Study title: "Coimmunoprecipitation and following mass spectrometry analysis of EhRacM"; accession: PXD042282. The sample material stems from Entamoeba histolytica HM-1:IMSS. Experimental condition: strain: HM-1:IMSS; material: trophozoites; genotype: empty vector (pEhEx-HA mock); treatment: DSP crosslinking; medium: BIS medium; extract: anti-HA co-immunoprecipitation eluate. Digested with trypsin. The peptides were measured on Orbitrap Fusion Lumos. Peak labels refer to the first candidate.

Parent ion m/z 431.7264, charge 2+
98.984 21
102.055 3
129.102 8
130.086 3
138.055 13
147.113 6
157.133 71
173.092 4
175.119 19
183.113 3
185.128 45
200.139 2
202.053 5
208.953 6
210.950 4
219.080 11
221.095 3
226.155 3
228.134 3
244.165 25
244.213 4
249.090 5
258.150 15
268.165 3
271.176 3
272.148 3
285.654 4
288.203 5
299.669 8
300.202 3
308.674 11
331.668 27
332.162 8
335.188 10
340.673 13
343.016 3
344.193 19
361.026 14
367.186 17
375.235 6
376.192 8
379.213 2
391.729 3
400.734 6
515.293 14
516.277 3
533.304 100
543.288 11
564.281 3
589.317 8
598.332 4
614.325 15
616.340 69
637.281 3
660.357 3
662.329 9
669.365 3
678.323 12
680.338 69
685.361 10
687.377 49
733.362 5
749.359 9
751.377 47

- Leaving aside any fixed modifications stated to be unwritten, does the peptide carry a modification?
  Yes (oxidation on M5).

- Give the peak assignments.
  y1 +R 175.119; y2 +I 288.203; y4 +EM[+15.9949] 564.281; y5 +N 678.323; y6 +A 749.359; b2 +LA 185.128; y5-CH4SO 614.325; y6-CH4SO 685.361; a2 157.133; a3 271.176; E immonium 102.055

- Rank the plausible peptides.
  - LANEM[+15.9949]IR [99%]

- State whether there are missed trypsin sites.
  No site was missed.